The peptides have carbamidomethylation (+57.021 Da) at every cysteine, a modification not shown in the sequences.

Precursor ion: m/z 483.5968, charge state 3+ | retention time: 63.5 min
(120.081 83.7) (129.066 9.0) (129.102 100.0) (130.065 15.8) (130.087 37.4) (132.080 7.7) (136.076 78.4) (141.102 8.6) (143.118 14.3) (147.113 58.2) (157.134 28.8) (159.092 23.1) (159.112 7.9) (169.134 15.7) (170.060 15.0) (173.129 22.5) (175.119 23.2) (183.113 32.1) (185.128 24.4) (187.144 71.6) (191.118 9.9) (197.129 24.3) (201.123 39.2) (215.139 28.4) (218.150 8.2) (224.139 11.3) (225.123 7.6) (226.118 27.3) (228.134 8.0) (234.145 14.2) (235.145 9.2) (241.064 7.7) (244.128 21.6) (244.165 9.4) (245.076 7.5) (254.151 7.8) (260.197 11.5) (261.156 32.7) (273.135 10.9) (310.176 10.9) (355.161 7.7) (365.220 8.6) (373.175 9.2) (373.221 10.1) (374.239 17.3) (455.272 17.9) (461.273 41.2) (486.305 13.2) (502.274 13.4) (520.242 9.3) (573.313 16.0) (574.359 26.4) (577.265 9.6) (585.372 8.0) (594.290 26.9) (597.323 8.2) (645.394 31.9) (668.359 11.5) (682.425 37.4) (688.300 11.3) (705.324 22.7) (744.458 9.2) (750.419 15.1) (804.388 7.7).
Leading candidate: KDEFGQVALSLNK
P(correct): 99%
Modified residues: none
Elemental formula: C64H105N17O21
Calculated monoisotopic mass: 1447.7671 Da
Mass error: +1.0 ppm
Intensity explained: 41%
Measured neutral mass: 1447.769 Da
Peaks accounted for: 120.081 [Imm-F], 129.102 [y1-H2O], 130.087 [y1-NH3], 147.113 [y1], 226.118 [b2-H2O], 244.128 [b2], 261.156 [y2], 355.161 [b3-H2O], 373.175 [b3], 374.239 [y3], 461.273 [y4], 520.242 [b4], 574.359 [y5], 577.265 [b5], 645.394 [y6], 688.300 [b6-NH3], 705.324 [b6], 744.458 [y7], 804.388 [b7]

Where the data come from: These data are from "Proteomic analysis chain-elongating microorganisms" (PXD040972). A chain-elongating enrichment culture dominated by Clostridium kluyveri was grown in batch bioreactors with ethanol as the only substrate (or with added acetate or butyrate) to test whether the catabolic stoichiometry shifts, for example to direct ethanol-to-hexanoate conversion. Whole-cell shotgun proteomics compared biomass from the inoculum with samples taken at the start of later metabolic phases of the ethanol-only batch, each injected in technical replicate. Sample conditions: organism: Clostridium kluyveri-dominated enrichment culture; material: cell pellet; medium: mineral medium. Digestion: trypsin. The measurements used Q Exactive as the mass spectrometer and HCD for fragmentation.